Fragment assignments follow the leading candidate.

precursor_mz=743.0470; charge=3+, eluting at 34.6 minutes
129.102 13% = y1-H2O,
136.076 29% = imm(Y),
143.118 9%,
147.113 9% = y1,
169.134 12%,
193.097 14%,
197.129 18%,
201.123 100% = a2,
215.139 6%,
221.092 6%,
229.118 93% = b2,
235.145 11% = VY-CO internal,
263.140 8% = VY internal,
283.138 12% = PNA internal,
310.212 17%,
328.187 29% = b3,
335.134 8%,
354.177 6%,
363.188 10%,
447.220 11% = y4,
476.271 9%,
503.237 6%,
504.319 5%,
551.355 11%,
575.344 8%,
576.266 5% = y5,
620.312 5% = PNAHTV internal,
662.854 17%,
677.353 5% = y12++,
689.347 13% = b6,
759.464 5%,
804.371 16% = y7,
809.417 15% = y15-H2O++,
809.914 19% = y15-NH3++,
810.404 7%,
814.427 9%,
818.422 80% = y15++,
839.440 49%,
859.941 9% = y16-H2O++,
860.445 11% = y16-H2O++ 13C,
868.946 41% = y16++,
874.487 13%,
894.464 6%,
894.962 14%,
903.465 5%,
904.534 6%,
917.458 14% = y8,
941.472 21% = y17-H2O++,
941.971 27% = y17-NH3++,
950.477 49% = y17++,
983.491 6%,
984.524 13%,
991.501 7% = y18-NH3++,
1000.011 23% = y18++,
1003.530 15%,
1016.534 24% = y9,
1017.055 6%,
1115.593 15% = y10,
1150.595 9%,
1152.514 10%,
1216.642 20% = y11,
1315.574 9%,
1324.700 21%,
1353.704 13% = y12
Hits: {"DLVYTPNAHTVVIDLENGEK": "99%"}
Elemental formula: C98H155N25O34 | Calculated monoisotopic mass: 2226.1168 Da | Mass error: +1.1 ppm | Intensity explained: 67% | Cleavages seen: 14 of 19 | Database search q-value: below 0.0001 | Source protein: Large ribosomal subunit protein bL25 (rplY, F0RBH4) | Protein's organism: Cellulophaga lytica | Measured neutral mass: 2226.119 Da | Stretches of unproven order: D1-L2, N7-A8, D14-L15, N17-E19
Looks chimeric with: GYNFEDAIVISEK, 2+, precursor 742.87. Ions: b2 (221.092) | b3 (335.134) | y3 (363.188) | y4 (476.271) | y5 (575.344) | y7 (759.464) | y8 (874.487) | y9 (1003.530) | y10 (1150.595)

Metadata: The study covers Cellulophaga lytica and Pseudosulfitobacter pseudonitzschiae. The digesting enzyme was trypsin. The measurements used Orbitrap Exploris 480 as the mass spectrometer and HCD for fragmentation.